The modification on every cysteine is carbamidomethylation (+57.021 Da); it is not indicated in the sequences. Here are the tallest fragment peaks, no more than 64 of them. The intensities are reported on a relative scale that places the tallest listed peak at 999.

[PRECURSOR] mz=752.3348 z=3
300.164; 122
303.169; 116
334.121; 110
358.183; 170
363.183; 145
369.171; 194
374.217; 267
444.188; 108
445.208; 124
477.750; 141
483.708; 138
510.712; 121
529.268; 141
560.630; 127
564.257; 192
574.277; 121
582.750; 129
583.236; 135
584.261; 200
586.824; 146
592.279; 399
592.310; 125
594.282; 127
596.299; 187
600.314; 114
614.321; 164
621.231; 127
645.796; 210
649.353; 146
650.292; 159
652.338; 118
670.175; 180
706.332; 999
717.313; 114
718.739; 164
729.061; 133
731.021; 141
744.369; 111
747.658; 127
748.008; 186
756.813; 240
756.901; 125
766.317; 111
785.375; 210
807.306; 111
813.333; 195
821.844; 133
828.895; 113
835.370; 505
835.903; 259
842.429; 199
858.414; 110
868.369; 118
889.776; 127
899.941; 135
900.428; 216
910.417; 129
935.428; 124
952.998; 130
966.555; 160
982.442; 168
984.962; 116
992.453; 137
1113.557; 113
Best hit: GGSGELLENTMEAMENSMAQR (90%)
Chemical formula: C88H147N27O36S3; Calculated mass: 2253.9664 Da; Matched intensity: 29%; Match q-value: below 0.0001; Neutral mass: 2253.983 Da
Peak labels: y(3) at 374.217, y(8)^2 at 483.708, y(9)-17^2 at 510.712, y(5)-18 at 574.277, y(5) at 592.279, b(7)-18 at 596.299, b(7) at 614.321, y(6) at 706.332, y(13)^2 at 756.813, y(7) at 835.370

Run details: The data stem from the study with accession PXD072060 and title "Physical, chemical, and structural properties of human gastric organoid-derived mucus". Species listed for the study: Homo sapiens and Sus scrofa domesticus. Digested with trypsin. Mass spectrometer used: Bruker Daltonics timsTOF series.